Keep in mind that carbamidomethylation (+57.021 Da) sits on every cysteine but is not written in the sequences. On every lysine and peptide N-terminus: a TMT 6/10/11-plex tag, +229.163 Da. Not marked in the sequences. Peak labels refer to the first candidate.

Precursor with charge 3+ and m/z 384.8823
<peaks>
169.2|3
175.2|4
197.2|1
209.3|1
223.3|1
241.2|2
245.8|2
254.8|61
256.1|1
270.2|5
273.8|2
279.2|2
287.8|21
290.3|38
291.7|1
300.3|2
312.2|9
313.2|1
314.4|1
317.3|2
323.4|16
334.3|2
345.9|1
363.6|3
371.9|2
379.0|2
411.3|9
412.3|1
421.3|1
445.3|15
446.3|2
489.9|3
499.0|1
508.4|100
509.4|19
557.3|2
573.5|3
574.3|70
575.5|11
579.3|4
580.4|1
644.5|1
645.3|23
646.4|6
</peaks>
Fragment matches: {"175.2": "y1 +R", "312.2": "y2 +H", "411.3": "y3 +V", "508.4": "y4 +P", "254.8": "y4^2", "579.3": "y5 +A", "290.3": "y5^2", "317.3": "b1 +S", "445.3": "b2 +Q", "574.3": "b3 +E", "287.8": "b3^2", "645.3": "b4 +A", "323.4": "b4^2", "371.9": "b5^2 +P", "489.9": "b7^2 +VH", "412.3": "y3 iso1", "446.3": "b2 iso1", "509.4": "y4 iso1", "575.5": "b3 iso1", "580.4": "y5 iso1", "646.4": "b4 iso1"}
Proposed peptides:
1) SQEAPVHR (prob. 99%)
Modifications: only the fixed ones
Elemental formula: C46[13C]4H82N15[15N]O15
Matched intensity: 90%
Bond coverage: 7 of 7
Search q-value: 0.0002
Protein match: Ribonuclease TUDOR 1 (PAPYR_394, A0ABQ8UVL2)
Position in protein: 473-480
Protein's organism: Paratrimastix pyriformis
Neutral mass: 1151.625 Da

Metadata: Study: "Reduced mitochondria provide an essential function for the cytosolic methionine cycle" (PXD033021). Taxonomy: Paratrimastix pyriformis. Experimental condition: material: cells; tmt channels: differential centrifugation subcellular fractions (LOPIT). The proteins had been digested by trypsin. Spectra were recorded on Orbitrap Fusion using CID fragmentation. Expect fragment mass errors of up to 0.5 m/z.